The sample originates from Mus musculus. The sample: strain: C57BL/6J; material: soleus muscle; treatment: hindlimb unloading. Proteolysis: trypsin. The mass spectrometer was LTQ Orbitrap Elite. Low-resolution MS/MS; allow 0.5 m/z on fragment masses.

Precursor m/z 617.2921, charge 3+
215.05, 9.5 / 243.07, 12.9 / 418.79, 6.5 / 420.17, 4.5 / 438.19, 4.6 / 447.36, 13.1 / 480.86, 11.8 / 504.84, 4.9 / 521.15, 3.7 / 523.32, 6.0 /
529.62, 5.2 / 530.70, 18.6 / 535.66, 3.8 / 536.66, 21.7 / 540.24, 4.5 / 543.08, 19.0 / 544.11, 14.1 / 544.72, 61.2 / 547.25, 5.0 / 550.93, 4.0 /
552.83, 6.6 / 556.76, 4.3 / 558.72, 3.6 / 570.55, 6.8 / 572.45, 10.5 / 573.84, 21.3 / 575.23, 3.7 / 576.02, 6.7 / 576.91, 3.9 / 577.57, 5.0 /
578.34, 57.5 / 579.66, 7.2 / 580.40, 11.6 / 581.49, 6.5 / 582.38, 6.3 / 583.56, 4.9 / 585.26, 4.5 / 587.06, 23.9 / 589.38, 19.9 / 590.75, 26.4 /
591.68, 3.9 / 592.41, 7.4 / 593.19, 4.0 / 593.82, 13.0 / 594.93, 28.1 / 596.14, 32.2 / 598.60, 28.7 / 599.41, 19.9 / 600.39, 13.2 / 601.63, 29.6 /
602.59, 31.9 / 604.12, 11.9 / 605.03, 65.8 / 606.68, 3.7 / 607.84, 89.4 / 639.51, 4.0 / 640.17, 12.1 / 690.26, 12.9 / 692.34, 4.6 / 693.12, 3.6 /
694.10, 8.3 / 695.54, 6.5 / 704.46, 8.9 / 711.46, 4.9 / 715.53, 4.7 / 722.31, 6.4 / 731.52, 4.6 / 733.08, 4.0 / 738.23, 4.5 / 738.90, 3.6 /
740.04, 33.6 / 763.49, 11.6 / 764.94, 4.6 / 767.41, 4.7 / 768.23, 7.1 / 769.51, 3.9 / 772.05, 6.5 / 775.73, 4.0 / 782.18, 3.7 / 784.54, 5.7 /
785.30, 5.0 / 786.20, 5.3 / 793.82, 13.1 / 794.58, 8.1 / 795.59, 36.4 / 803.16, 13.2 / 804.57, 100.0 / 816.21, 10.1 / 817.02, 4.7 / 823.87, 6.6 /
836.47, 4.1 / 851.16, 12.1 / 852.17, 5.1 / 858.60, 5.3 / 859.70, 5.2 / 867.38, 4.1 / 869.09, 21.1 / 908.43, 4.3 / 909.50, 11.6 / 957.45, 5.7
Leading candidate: LEEAEKAAD[Carbamidomethyl]ESERGMK
Assignment confidence: less likely
Alternatives: LEEAEKAADE[Carbamidomethyl]SERGMK [less likely]; LEEAEKAADESERGM[Carbamidomethyl]K [less likely]; LEEAEKAADESE[Carbamidomethyl]RGMK [less likely]
Localization is not certain.
Interpreted peaks, assuming the first: 215.05 = a2+, 243.07 = b2+, 572.45 = b10++ or b5+, 640.17 = y11++, 690.26 = y6-NH3+, 704.46 = y12++, 740.04 = y13++, 795.59 = y14-H2O++, 804.57 = y14++, 836.47 = y7+, 869.09 = y15++